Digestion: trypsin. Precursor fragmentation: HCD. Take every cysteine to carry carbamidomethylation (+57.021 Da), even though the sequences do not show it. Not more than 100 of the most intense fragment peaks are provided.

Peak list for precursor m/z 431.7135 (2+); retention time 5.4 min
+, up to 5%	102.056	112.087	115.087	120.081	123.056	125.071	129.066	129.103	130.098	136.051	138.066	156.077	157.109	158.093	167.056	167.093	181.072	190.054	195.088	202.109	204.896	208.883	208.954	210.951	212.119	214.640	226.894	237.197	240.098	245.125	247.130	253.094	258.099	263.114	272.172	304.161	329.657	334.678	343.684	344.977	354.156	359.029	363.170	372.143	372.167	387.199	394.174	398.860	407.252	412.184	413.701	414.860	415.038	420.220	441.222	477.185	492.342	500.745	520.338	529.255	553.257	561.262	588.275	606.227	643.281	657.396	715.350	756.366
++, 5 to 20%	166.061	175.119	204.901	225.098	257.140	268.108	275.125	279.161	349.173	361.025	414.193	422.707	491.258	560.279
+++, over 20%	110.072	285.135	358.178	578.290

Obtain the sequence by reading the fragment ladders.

A neutral mass of 861.412 Da follows from the precursor at m/z 431.7135 with charge 2+.

Stepping through the y ions from the C-terminus, beginning from water plus a proton (19.018):
y1 175.119: +156.101 = R
y(n) 420.220: +245.101 = a gap that may be M + N (this step gives no order)
y(n) 491.258: +71.038 = A
y(n) 578.290: +87.032 = S
y(n) 715.350: +137.060 = H
Subtracting the last y ion from MH+: 147.07 = F

For the b series, read from the N-terminus and start from a proton (1.007):
b2 285.135: +284.128 = a gap that may be F + H (this step gives no order)
b3 372.167: +87.032 = S

What the steps support is FHSA<245.101>R; they leave the rest open.

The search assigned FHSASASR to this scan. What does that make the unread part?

SAS accounts for the 245.101 gap (calc. 245.101).
The peptide's calculated mass is 861.409 Da.

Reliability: 99%
Peak assignments:
110.072  imm(H)
578.290  y6
285.135  b2
358.178  y7^2
422.707  prec-H2O^2
349.173  y7-H2O^2
491.258  y5
257.140  a2
175.119  y1
560.279  y6-H2O
225.098  int. HS
372.167  b3
420.220  y4
120.081  imm(F)
158.093  y1-NH3
112.087  imm(R-NH3)
715.350  y7
354.156  b3-H2O
245.125  y2-NH3
157.109  y1-H2O
561.262  y6-NH3